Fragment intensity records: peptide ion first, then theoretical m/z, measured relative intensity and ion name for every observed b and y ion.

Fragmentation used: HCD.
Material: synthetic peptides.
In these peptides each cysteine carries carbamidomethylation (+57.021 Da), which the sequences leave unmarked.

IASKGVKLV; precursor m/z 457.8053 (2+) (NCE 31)
1. 118.086:68 y1+
2. 185.128:57 b2+
3. 231.170:65 y2+
4. 272.160:6 b3+
5. 322.229:14 y6++
6. 342.724:13 b7++
7. 359.265:38 y3+
8. 365.745:55 y7++
9. 399.266:17 b8++
10. 401.263:76 y8++
11. 457.277:100 b5+
12. 515.355:49 y5+
13. 556.345:52 b6+
14. 643.450:25 y6+
15. 684.440:34 b7+
16. 730.482:69 y7+
17. 801.519:55 y8+

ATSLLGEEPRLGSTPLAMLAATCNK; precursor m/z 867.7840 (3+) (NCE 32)
1. 147.113:5 y1+
2. 173.092:16 b2+
3. 261.156:14 y2+
4. 373.208:22 b4+
5. 421.186:24 y3+
6. 486.292:6 b5+
7. 522.234:30 y4+
8. 593.271:32 y5+
9. 664.308:49 y6+
10. 774.400:7 y15++
11. 777.392:30 y7+
12. 900.977:31 y17++
13. 908.433:24 y8+
14. 965.498:13 y18++
15. 979.470:20 y9+
16. 1030.019:11 y19++
17. 1058.530:100 y20++
18. 1115.072:36 y21++
19. 1171.614:11 y22++
20. 1189.607:20 y11+
21. 1215.130:12 y23++
22. 1412.738:12 b14+

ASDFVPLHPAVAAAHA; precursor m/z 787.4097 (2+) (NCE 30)
1. 159.076:3 b2+
2. 227.114:28 y2+
3. 274.103:34 b3+
4. 298.151:8 y3+
5. 369.188:3 y4+
6. 421.172:45 b4+
7. 422.725:15 y9++
8. 440.225:5 y5+
9. 520.240:17 b5+
10. 527.793:57 y11++
11. 539.294:2 y6+
12. 577.327:7 y12++
13. 610.331:3 y7+
14. 617.293:1 b6+
15. 650.862:4 y13++
16. 707.383:54 y8+
17. 708.375:13 y14++
18. 742.886:2 b15++
19. 751.891:3 y15++
20. 844.442:14 y9+
21. 867.436:12 b8+
22. 957.526:5 y10+
23. 1054.579:100 y11+
24. 1134.594:2 b11+
25. 1153.648:4 y12+
26. 1205.631:3 b12+
27. 1276.668:5 b13+
28. 1347.706:13 b14+

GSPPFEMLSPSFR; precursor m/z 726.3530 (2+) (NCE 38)
1. 145.061:1 b2+
2. 175.119:29 y1+
3. 242.114:3 b3+
4. 322.187:4 y2+
5. 409.219:2 y3+
6. 506.272:41 y4+
7. 593.304:61 y5+
8. 605.800:21 y10++
9. 654.326:98 y11++
10. 706.388:57 y6+
11. 837.429:72 y7+
12. 966.471:75 y8+
13. 1113.540:67 y9+
14. 1210.593:100 y10+
15. 1307.645:3 y11+

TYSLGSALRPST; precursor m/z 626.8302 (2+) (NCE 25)
1. 120.066:1 y1+
2. 207.098:1 y2+
3. 265.118:45 b2+
4. 304.150:26 y3+
5. 352.150:27 b3+
6. 394.717:1 y8++
7. 451.259:1 y9++
8. 460.251:17 y4+
9. 465.234:4 b4+
10. 475.259:1 b9++
11. 494.775:6 y10++
12. 522.256:3 b5+
13. 523.785:1 b10++
14. 567.301:3 b11++
15. 573.336:21 y5+
16. 576.306:3 y11++
17. 644.373:17 y6+
18. 680.325:2 b7+
19. 731.405:28 y7+
20. 788.426:100 y8+
21. 793.409:1 b8+
22. 901.510:28 y9+
23. 949.510:29 b9+
24. 988.542:89 y10+
25. 1133.595:1 b11+
26. 1151.605:1 y11+

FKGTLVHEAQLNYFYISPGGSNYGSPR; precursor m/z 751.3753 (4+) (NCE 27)
1. 175.119:2 y1+
2. 272.172:7 y2+
3. 276.171:4 b2+
4. 359.204:3 y3+
5. 392.229:1 b7++
6. 416.225:17 y4+
7. 446.910:1 b12+++
8. 492.269:2 b9++
9. 496.233:100 y10++
10. 501.265:6 b13+++
11. 539.749:27 y11++
12. 550.288:3 b14+++
13. 556.298:5 b10++
14. 579.289:9 y5+
15. 604.642:1 b15+++
16. 612.840:4 b11++
17. 646.392:3 b6+
18. 669.862:27 b12++
19. 671.347:6 b17+++
20. 693.331:9 y6+
21. 751.394:94 b13++
22. 780.363:7 y7+
23. 783.451:2 b7+
24. 824.928:58 b14++
25. 837.385:12 y8+
26. 894.406:24 y9+
27. 906.459:52 b15++
28. 912.494:2 b8+
29. 963.001:11 b16++
30. 983.531:2 b9+
31. 991.459:87 y10+
32. 1006.517:9 b17++
33. 1078.491:35 y11+
34. 1083.555:1 b19++
35. 1111.589:2 b10+
36. 1191.575:7 y12+
37. 1224.674:2 b11+
38. 1338.716:2 b12+
39. 1354.639:2 y13+
40. 1501.780:1 b13+